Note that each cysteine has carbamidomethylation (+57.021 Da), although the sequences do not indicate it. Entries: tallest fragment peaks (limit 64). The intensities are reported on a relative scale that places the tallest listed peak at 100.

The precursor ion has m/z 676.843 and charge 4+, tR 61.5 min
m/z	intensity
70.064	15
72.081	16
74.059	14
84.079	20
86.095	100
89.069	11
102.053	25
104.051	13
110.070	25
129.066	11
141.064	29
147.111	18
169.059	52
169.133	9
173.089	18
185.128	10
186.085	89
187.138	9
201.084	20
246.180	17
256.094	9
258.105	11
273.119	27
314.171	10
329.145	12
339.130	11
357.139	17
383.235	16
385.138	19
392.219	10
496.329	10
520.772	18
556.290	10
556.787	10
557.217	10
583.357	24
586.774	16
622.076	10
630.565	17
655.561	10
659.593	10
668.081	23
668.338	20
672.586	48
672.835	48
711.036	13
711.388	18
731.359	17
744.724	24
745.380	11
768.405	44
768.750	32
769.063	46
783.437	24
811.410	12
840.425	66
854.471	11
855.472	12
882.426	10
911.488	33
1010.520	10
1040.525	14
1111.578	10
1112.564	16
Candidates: {"ANSEATLGTYKGDATLAEGAAESLHVK": "99%"}
Modifications: none; Elemental formula: C115H186N32O43; Monoisotopic mass: 2703.3352 Da; Share of listed intensity explained: 66%; Bond coverage: 15 of 26; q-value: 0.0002; Residues the ladder does not order: A1-N2, L7-L16, A21-E22
Ions assigned: immonium V = 72.081 | y1++ = 74.059 | immonium L/I = 86.095 | immonium H = 110.070 | internal GA = 129.066 | y1 = 147.111 | b2-NH3 = 169.059 | internal LA = 185.128 | b2 = 186.085 | y2 = 246.180 | b3-NH3 = 256.094 | b3 = 273.119 | internal LAE = 314.171 | internal AEGA = 329.145 | y3 = 383.235 | b4-NH3 = 385.138 | y7++ = 392.219 | y4 = 496.329 | y10++ = 520.772 | y11++ = 556.290 | y11++ iso1 = 556.787 | b6-NH3 = 557.217 | y5 = 583.357 | y25++++ = 630.565 | precursor-NH3++++ = 672.586 | precursor-NH3++++ iso1 = 672.835 | y21+++ = 711.036 | y22+++ = 744.724 | y23+++ = 768.405 | y7 = 783.437 | y24+++ = 811.410 | y25+++ = 840.425 | y8 = 854.471 | y8 iso1 = 855.472 | y9 = 911.488 | y10 = 1040.525 | y11 = 1111.578

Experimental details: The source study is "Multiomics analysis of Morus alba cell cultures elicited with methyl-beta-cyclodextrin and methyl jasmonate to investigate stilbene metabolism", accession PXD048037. The analysed material came from Morus alba. The sample: material: suspension culture cells; extract: total protein, phenol extraction, tryptic digest; time: 72 h. Digest: trypsin. Instrument = 6550 iFunnel Q-TOF LC/MS; fragmentation = CID.